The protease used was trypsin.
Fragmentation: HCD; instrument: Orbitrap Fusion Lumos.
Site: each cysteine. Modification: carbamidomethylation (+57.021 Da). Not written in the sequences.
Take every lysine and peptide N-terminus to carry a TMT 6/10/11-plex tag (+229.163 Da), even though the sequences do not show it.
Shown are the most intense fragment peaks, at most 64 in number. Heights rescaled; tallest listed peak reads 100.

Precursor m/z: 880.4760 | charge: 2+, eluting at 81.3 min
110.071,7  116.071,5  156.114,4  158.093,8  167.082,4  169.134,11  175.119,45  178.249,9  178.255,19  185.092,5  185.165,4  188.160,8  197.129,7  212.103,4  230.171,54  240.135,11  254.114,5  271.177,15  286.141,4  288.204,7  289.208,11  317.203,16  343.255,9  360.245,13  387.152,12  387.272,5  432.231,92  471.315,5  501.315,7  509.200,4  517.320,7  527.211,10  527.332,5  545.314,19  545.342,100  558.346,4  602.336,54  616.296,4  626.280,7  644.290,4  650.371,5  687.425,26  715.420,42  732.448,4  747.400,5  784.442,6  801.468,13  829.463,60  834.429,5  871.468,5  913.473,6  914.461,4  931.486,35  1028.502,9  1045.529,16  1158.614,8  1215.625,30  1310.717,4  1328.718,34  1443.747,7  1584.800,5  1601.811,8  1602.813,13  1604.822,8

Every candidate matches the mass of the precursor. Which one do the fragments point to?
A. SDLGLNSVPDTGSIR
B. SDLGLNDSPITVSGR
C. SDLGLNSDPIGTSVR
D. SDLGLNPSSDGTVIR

D
b and y ions with a match: 14 for A, 13 for B, 13 for C and 17 for D.

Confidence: 99%
What each peak is:
158.093,y1-17
167.082,int(PS-18)
175.119,y1
185.092,int(PS)
212.103,int(NP)
230.171,cleaved tag
271.177,y2-17
286.141,int(DLG)
288.204,y2
289.208,a1
317.203,b1
387.152,int(PSSD)
387.272,y3
432.231,b2
517.320,a3
527.332,y5-18
545.314,b3
545.342,y5
602.336,b4
687.425,a5
715.420,b5
747.400,y7
801.468,a6
829.463,b6
834.429,y8
871.468,parent-18^2
913.473,y9-18
914.461,y9-17
931.486,y9
1028.502,y10-17
1045.529,y10
1158.614,y11
1310.717,y13-18
1328.718,y13
1443.747,y14